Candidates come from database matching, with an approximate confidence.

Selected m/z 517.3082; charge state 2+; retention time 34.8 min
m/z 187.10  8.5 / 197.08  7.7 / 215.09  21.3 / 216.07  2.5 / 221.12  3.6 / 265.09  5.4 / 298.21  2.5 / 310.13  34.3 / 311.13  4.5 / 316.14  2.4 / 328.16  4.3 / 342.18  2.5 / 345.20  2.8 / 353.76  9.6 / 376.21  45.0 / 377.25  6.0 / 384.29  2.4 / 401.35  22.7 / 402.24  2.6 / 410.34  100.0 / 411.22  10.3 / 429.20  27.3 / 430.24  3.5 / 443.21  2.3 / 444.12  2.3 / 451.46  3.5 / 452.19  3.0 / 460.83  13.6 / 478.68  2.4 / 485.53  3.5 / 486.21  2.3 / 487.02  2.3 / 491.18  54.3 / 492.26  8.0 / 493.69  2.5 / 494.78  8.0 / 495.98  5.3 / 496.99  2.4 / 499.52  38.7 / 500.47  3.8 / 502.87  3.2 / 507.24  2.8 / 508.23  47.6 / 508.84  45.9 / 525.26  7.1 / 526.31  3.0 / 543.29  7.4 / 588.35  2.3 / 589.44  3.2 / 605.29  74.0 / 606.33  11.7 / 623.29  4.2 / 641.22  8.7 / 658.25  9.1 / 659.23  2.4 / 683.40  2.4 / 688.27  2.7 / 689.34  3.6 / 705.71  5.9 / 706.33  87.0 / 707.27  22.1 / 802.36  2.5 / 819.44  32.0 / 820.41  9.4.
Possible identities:
1. ITITNDK[TMT6plex]	low, 50%
2. ITLTNDK[TMT6plex]	low, 50%
The I/L forms fit the peaks equally well.
Annotated peaks, assuming the first:
187.10 → a2
197.08 → b2-H2O
215.09 → b2
310.13 → b3-H2O
328.16 → b3
353.76 → y4++
376.21 → y1
377.25 → y1 13C
410.34 → y5++
429.20 → b4
430.24 → b4 13C
460.83 → y6++
491.18 → y2
492.26 → y2 13C
508.23 → prec-H2O++
525.26 → b5-H2O
543.29 → b5
588.35 → y3-NH3
605.29 → y3
606.33 → y3 13C
641.22 → b6-NH3
658.25 → b6
659.23 → b6 13C
688.27 → y4-H2O
689.34 → y4-NH3
706.33 → y4
707.27 → y4 13C
802.36 → y5-NH3
819.44 → y5
820.41 → y5 13C

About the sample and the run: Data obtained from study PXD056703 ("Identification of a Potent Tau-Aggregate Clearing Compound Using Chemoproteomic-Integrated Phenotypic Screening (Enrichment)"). Material from Homo sapiens was analysed. Recorded for this sample: strain: SH-SY5Y; material: cell lysate; extract: streptavidin enrichment of probe-labelled proteins. The protease here was trypsin. The instrument in this experiment was Orbitrap Fusion Lumos; ions were fragmented by CID. Fragment masses are of low resolution, good to about 0.5 m/z.